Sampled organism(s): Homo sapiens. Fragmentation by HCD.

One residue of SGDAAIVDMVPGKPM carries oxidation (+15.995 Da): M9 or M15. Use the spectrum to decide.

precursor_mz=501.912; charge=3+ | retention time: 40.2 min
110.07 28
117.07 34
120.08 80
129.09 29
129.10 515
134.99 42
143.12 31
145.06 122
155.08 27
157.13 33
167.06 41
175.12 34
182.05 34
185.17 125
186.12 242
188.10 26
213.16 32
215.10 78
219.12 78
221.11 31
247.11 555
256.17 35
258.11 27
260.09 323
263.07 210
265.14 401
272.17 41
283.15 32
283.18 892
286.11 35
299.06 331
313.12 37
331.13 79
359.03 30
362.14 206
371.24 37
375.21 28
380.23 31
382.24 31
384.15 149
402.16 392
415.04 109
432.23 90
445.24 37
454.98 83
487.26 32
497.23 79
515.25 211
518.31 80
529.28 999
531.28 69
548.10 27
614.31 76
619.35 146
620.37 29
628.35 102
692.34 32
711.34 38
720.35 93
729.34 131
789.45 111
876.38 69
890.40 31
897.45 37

The modification is placed on M9, which gives SGDAAIVDM[Oxidation]VPGKPM. y2 at 247.11, y5++ at 265.14 and y5 at 529.28: consistent with M9, not with M15.

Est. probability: 0.99
Annotated peaks:
- 247.11: y2
- 375.21: y3
- 432.23: y4
- 529.28: y5
- 265.14: y5++
- 628.35: y6
- 145.06: b2
- 260.09: b3
- 331.13: b4
- 402.16: b5
- 515.25: b6
- 614.31: b7
- 729.34: b8
- 876.38: b9
- 313.12: b4-H2O
- 384.15: b5-H2O
- 497.23: b6-H2O
- 117.07: a2
- 155.08: PG internal
- 185.17: IV-CO internal
- 186.12: GK internal
- 213.16: IV internal
- 215.10: VD internal
- 256.17: AAI internal
- 258.11: DAA internal
- 263.07: DM[Oxidation] internal
- 283.18: PGK internal
- 362.14: VDM[Oxidation] internal
- 380.23: PGKP internal
- 382.24: VPGK internal